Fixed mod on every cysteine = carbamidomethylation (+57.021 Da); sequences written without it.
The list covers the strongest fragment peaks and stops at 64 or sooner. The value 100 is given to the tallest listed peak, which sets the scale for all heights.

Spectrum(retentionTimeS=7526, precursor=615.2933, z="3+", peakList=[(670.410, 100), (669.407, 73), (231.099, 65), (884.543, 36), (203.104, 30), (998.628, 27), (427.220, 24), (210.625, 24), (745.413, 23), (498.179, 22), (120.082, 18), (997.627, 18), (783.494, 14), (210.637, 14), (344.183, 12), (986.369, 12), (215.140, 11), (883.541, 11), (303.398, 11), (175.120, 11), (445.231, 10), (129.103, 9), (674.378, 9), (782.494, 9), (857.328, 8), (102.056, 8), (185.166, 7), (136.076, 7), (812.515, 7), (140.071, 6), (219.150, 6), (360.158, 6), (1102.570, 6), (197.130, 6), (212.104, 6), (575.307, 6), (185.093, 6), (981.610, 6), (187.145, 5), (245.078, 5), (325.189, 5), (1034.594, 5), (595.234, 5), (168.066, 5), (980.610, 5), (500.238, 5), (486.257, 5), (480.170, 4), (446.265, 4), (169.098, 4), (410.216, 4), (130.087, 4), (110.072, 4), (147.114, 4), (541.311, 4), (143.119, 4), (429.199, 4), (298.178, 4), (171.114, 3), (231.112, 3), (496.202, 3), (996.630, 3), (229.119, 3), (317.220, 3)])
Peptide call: [Formyl]-HSMNPFDEIAVEEAVK
P(correct): 80%
Precursor neutral mass: 1842.858 Da
Fragment assignments: y1 147.114, y3 317.220, y4 446.265, y5 575.307, y6 674.378, y7 745.413, y10 1102.570, b4 498.179, b5 595.234, b7 857.328, b8 986.369, y1-H2O 129.103, y1-NH3 130.087, b4-H2O 480.170, immonium E 102.056, immonium H 110.072, immonium F 120.082

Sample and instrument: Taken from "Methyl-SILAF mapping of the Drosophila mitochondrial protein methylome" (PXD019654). organism=Drosophila melanogaster. Peptides were produced with trypsin as the protease. MS2 fragmentation method: HCD.